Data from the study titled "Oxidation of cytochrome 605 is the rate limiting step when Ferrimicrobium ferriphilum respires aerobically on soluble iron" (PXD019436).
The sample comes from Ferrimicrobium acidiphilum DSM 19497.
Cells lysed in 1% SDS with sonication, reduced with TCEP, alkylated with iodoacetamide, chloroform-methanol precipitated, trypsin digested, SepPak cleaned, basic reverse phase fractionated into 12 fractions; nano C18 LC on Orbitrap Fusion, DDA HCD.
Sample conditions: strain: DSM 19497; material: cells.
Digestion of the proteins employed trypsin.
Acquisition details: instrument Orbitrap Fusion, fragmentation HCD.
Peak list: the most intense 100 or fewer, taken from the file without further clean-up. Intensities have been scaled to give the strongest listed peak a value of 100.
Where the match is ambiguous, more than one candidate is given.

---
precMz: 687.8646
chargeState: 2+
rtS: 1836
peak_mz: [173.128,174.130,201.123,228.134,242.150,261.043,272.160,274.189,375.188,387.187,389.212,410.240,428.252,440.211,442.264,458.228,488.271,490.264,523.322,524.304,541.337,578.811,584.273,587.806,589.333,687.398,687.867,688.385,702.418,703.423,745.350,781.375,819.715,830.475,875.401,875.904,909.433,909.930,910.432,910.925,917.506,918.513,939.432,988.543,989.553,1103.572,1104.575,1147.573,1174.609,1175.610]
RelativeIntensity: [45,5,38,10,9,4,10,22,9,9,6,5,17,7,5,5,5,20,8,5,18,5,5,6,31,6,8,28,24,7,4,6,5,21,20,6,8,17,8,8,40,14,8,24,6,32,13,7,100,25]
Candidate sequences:
  TVADASQLVTDVR, firm
PTMs: none
Molecular formula: C57H99N17O22
Calculated mass: 1373.7151 Da
Precursor mass error: -0.3 ppm
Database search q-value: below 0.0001
Residues the ladder does not order: T1-V2, V12-R13
Interpreted peaks: 173.128 is a2, 174.130 is a2 isotope, 201.123 is b2, 242.150 is QL internal, 272.160 is b3, 274.189 is y2, 387.187 is b4, 389.212 is y3, 428.252 is SQLV internal, 440.211 is b5-H2O, 442.264 is QLVT internal, 458.228 is b5, 490.264 is y4, 578.811 is y11-H2O²⁺, 587.806 is y11²⁺, 589.333 is y5, 687.867 is p²⁺, 702.418 is y6, 703.423 is y6 isotope, 830.475 is y7, 917.506 is y8, 918.513 is y8 isotope, 988.543 is y9, 989.553 is y9 isotope, 1103.572 is y10, 1104.575 is y10 isotope, 1174.609 is y11, 1175.610 is y11 isotope